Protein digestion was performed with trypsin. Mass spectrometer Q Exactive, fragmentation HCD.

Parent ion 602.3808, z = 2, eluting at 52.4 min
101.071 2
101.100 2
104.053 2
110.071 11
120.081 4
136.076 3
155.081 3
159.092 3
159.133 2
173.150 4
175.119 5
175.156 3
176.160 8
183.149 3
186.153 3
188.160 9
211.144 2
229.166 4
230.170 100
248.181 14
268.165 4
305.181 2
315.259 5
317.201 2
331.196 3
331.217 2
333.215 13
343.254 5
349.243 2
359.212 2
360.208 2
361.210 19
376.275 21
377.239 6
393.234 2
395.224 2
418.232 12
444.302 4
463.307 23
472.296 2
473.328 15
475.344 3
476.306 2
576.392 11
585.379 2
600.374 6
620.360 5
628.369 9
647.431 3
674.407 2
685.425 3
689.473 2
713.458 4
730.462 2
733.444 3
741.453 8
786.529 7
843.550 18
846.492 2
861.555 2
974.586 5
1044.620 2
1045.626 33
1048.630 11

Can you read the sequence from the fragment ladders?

Converting the precursor at m/z 602.3808 (2+) to neutral mass gives 1202.747 Da.

y ions: C-terminus first, starting mass water plus a proton (19.018):
y1 376.275: +357.257 = K(+229.16)
y2 463.307: +87.032 = S
y3 576.392: +113.085 = L/I
y4 689.473: +113.081 = L/I
y5 786.529: +97.056 = P
y6 843.550: +57.021 = G
From the end of the y ladder to the whole peptide (MH+): 360.20 = M with the terminal +229.16

b-ion series, N-terminus onward, starting at 1.007 (a proton):
b1 361.210: +360.203 = M with the terminal +229.16
b2 418.232: +57.022 = G
b4 628.369: +210.137 = a gap (could be L/I + P, in either order)
b5 741.453: +113.084 = L/I
Step from the last b ion to MH+ less water: 444.29 = a gap (could be K(+229.16) + S, in either order)

Peptide matched to the spectrum: (tmt)-MGPLISK(tmt), computed mass 1202.746 Da. The masses do not tell L from I, so that choice is not read from the ladders.

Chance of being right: 0.99
Ions assigned:
  104.053 immonium M
  230.170 tag ion
  268.165 internal GPL
  333.215 a1
  361.210 b1
  376.275 y1
  418.232 b2
  463.307 y2
  576.392 y3
  600.374 a4
  628.369 b4
  689.473 y4
  713.458 a5
  741.453 b5
  786.529 y5
  843.550 y6